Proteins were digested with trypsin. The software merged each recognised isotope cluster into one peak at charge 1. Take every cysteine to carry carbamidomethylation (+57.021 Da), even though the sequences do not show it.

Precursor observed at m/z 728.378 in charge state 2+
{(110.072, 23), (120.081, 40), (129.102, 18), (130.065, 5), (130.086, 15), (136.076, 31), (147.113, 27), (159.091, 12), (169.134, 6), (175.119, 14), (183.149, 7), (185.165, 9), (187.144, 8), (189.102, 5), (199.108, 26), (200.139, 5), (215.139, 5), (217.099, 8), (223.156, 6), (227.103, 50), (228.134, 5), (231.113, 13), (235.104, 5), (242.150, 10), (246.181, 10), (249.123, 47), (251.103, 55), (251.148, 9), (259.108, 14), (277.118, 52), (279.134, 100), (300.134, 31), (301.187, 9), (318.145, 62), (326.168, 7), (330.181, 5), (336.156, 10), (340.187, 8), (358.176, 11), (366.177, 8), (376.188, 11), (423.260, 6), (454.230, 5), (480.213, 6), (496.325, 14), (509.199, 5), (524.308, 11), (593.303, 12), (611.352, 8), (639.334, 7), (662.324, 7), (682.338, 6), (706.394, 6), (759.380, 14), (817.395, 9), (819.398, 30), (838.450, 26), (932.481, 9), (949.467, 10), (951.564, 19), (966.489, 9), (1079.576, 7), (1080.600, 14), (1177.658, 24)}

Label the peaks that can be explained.
y1+ 147.113 | y2+ 246.181 | y4+ 496.325 | y5+ 611.352 | y8+ 951.564 | y9+ 1080.600 | y10+ 1177.658 | y1-H2O+ 129.102 | y1-NH3+ 130.086 | a2+ 251.103 | int PEI 340.187 | int IDH 366.177 | int PEIN 454.230 | int PEINID 682.338 | H immonium 110.072 | Y immonium 136.076

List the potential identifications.
DYPEINIDHIVK (confidence 0.99)

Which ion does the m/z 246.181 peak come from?
The annotation at m/z 246.181 is y2+, which stands for the last 2 residues (VK), charge 1+.

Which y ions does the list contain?
y1, y2, y4, y5, y8, y9 and y10.

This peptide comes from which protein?
Pescadillo homolog (SFRICE_015315, A0A2H1VIK2, Spodoptera frugiperda), residues 110 to 121; the same sequence is also encoded elsewhere (other genes: 1).